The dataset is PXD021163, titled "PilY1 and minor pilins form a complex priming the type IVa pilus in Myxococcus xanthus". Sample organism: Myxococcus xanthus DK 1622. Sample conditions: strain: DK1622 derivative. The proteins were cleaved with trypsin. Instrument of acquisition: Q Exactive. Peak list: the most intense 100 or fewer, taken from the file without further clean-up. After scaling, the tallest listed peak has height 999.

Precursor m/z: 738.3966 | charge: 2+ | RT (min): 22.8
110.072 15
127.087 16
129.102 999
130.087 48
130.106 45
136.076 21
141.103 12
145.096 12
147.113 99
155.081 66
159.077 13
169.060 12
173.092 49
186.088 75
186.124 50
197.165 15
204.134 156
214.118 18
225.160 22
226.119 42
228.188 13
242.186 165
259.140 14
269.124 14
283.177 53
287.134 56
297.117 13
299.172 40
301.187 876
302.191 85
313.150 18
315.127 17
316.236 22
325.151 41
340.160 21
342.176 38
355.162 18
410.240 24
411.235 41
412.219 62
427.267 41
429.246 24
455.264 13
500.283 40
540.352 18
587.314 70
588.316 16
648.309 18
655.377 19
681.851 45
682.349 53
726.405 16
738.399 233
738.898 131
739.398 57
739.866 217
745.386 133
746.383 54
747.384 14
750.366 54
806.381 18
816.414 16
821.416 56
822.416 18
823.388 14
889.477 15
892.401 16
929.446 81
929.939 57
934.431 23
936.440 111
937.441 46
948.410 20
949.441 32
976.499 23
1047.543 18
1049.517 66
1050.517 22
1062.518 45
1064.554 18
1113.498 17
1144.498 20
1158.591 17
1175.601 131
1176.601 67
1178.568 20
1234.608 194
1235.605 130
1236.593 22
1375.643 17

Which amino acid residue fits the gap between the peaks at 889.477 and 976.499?
With a residue mass of 87.032, serine (S) matches the gap of 87.022.

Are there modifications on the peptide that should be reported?
Negative.

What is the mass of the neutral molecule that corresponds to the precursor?
The m/z less the proton mass (1.00728), all multiplied by 2, is 1474.779 Da.

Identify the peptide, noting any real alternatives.
#1 LKGQIDAYSAQPGK [very high]

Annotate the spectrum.
int PG-CO at 127.087, y1-H2O at 129.102, y1-NH3 at 130.087, y1-H2O M+1 at 130.106, Y immonium at 136.076, y1 at 147.113, int PG at 155.081, int SA at 159.077, int GQ at 186.088, y2-H2O at 186.124, y2 at 204.134, b2-NH3 at 225.160, int QP at 226.119, b2 at 242.186, int SAQ-H2O at 269.124, y3-H2O at 283.177, int SAQ at 287.134, int GQI at 299.172, y3 at 301.187, y3 M+1 at 302.191, b4-NH3 at 410.240, y4-H2O at 411.235, y4-NH3 at 412.219, b4 at 427.267, y4 at 429.246, y5 at 500.283, b5 at 540.352, y6 at 587.314, y6 M+1 at 588.316, b6 at 655.377, y13²⁺ at 681.851, y13²⁺ M+1 at 682.349, b7 at 726.405, precursor²⁺ at 738.399, precursor²⁺ M+1 at 738.898, precursor²⁺ M+2 at 739.398, y7 at 750.366, y8 at 821.416, y8 M+1 at 822.416, b8 at 889.477, y9 at 936.440, y9 M+1 at 937.441, b9 at 976.499, b10 at 1047.543, y10 at 1049.517, y10 M+1 at 1050.517, b11-NH3 at 1158.591, b11 at 1175.601, b11 M+1 at 1176.601, y12 at 1234.608, y12 M+1 at 1235.605

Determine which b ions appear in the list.
b2, b4, b5, b6, b7, b8, b9, b10 and b11.

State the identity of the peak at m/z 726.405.
The ion at m/z 726.405 is b7, corresponding to the first 7 residues (LKGQIDA), charge 1+.

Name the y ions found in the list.
y1, y2, y3, y4, y5, y6, y7, y8, y9, y10, y12 and y13.